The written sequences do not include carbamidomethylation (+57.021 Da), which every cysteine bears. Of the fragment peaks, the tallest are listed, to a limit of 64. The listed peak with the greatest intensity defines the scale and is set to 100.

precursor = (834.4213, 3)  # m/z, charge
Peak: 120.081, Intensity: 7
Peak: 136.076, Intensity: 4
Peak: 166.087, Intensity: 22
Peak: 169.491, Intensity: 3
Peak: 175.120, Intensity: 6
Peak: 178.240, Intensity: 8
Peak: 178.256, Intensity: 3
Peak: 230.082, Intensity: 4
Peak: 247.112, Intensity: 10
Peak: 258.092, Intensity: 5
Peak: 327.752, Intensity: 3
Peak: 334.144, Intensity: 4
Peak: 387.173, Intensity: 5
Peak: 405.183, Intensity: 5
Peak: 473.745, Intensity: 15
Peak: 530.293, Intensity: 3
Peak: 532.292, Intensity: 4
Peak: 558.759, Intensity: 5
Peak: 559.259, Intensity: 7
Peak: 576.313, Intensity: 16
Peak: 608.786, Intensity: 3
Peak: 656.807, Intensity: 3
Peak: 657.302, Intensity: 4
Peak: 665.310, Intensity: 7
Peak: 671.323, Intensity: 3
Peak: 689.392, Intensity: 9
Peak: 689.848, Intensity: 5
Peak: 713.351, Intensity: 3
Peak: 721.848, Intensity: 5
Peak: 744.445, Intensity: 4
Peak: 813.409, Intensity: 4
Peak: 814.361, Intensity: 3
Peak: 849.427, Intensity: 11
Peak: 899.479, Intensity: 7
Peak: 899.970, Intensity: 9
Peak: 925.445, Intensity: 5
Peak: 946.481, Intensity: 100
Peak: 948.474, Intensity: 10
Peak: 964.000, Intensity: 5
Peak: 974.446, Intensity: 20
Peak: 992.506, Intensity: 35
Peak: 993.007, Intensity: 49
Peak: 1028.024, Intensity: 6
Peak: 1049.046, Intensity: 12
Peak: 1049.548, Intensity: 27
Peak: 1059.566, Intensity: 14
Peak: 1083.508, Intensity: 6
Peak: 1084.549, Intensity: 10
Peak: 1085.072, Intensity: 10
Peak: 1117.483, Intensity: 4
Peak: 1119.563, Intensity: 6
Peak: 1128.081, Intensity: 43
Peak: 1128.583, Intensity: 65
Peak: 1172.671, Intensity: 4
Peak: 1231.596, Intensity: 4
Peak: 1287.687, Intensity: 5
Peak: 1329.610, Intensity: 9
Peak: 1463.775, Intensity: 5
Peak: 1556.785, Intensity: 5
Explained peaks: 136.076 Y immonium, 175.120 y1, 247.112 b2, 258.092 internal-PC, 334.144 b3, 387.173 b4-18, 405.183 b4, 473.745 y9^2, 576.313 y6, 689.392 y7, 849.427 y8, 946.481 y9, 964.000 y17^2, 992.506 y18^2, 993.007 y18^2 M+1, 1049.046 y19^2, 1049.548 y19^2 M+1, 1059.566 y10, 1119.563 y21-17^2, 1128.081 y21^2, 1128.583 y21^2 M+1, 1329.610 b12
Assignment: VM(ox)SALGEYLNVNILPCIGGTSVR and a sodium ion in place of a proton (+21.982 Da), position not fixed by the fragments [90%]
Protein: Eukaryotic initiation factor 4A (inf-1, P27639) | Residues: 116-138

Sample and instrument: Sample from Caenorhabditis elegans. About 1,500 worms per replicate were lysed with SDS/guanidinium buffer, sonicated with glass beads, reduced, alkylated and digested by SP3. Label-free DDA HCD nanoLC-MS/MS used a 2 h gradient on a 50 cm C18 column with an Orbitrap Fusion Lumos. The sample: material: whole body; genotype: wild type; treatment: Pseudomonas lurida MYb11; time: 12 h post L4 (young adult); medium: peptone-free medium plates. Digestion protease: trypsin. Peptides were fragmented with HCD and the spectra were recorded on Orbitrap Fusion Lumos.